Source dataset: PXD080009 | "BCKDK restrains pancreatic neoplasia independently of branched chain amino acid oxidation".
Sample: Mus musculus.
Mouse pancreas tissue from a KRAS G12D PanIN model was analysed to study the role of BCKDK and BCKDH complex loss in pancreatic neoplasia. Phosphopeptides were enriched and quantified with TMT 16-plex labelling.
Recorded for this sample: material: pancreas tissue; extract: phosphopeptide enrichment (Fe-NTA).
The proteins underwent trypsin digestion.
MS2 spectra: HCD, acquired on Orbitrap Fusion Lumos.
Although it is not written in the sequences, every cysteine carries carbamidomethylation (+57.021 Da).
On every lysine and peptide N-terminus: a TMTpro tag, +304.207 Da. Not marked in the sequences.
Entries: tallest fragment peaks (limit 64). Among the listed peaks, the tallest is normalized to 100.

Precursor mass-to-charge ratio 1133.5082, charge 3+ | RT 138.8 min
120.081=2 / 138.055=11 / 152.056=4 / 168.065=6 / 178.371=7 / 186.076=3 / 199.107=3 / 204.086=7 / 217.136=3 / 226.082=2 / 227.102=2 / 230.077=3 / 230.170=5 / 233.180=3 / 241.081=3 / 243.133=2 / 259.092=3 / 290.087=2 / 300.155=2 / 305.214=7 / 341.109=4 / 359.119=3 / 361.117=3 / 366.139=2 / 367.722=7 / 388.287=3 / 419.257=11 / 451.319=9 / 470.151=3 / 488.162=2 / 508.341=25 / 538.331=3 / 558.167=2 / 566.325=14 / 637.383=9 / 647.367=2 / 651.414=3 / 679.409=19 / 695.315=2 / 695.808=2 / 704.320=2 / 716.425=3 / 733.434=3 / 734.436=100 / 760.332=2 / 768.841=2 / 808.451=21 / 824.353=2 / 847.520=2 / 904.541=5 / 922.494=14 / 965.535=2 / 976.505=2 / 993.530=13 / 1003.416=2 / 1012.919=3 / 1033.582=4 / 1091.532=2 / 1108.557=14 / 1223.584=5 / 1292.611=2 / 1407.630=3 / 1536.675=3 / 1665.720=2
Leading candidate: NFLENADDS(ph)DEEENDMIEGIPEGK (0.99)
Precursor error: -0.4 ppm
Backbone bonds with an ion: 15 of 23
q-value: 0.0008
Taxon: Mus musculus
Measured neutral mass: 3397.503 Da
Cleavage: one end was not made by the enzyme
Order taken from the database: S9-I17
Fragment annotation: 734.436 is y4, 508.341 is y2, 808.451 is b4, 679.409 is b3, 1108.557 is b7, 566.325 is b2, 922.494 is b5, 993.530 is b6, 419.257 is b1, 637.383 is y3, 451.319 is y1, 367.722 is y4(2+), 305.214 is intact tag, 904.541 is y6, 1223.584 is b8, 341.109 is int(END-18), 1033.582 is y7, 538.331 is a2, 1536.675 is b11-98, 259.092 is int(EE), 651.414 is a3, 359.119 is int(END), 716.425 is y4-18, 199.107 is int(PE-28), 1407.630 is b10-98, 241.081 is int(EE-18), 230.077 is int(ND), 361.117 is int(NDM), 120.081 is immonium F, 300.155 is int(IEG), 243.133 is int(LE), 227.102 is int(PE), 1665.720 is b12-98, 847.520 is y5, 488.162 is int(EEND), 965.535 is a6, 1091.532 is b7-17, 1292.611 is b9-98, 976.505 is b6-17